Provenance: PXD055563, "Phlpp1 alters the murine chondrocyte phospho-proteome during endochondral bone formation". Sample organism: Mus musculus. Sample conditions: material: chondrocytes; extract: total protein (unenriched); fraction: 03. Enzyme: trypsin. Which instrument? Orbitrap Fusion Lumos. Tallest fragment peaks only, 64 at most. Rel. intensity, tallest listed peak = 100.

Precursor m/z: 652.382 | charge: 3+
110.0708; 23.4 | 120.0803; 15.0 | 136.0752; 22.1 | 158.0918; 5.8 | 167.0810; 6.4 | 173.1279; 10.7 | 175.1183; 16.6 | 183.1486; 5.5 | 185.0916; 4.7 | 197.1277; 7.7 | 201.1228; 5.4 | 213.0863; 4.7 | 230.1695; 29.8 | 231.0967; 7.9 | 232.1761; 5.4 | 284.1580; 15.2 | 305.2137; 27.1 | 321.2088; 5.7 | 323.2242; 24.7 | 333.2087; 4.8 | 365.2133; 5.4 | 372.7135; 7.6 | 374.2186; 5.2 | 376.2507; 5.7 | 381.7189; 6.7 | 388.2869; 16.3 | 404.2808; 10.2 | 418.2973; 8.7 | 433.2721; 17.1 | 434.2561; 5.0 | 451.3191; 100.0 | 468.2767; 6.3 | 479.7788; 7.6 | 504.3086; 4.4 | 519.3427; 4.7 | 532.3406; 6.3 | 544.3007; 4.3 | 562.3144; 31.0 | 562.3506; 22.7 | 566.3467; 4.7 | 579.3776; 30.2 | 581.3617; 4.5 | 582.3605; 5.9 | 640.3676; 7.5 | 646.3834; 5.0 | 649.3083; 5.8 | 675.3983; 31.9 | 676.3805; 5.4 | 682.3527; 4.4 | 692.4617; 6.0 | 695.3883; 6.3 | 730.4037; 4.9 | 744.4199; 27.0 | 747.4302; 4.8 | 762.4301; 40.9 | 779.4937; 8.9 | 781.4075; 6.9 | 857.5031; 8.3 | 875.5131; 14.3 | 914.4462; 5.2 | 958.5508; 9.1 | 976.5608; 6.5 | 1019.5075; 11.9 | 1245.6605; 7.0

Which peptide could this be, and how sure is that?
[TMTpro]-QELSLTEASLQK[TMTpro] [near certain]

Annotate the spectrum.
173.1279: internal LS-CO; 201.1228: internal LS; 213.0863: internal TE-H2O; 231.0967: internal TE; 305.2137: whole tag; 433.2721: b1; 451.3191: y1; 544.3007: b2-H2O; 562.3144: b2; 562.3506: y2-NH3; 579.3776: y2; 646.3834: prec-H2O+++; 675.3983: b3; 692.4617: y3; 744.4199: b4-H2O; 762.4301: b4; 779.4937: y4; 857.5031: b5-H2O; 875.5131: b5; 958.5508: b6-H2O; 976.5608: b6; 1245.6605: b9-H2O

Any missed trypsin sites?
Zero missed sites.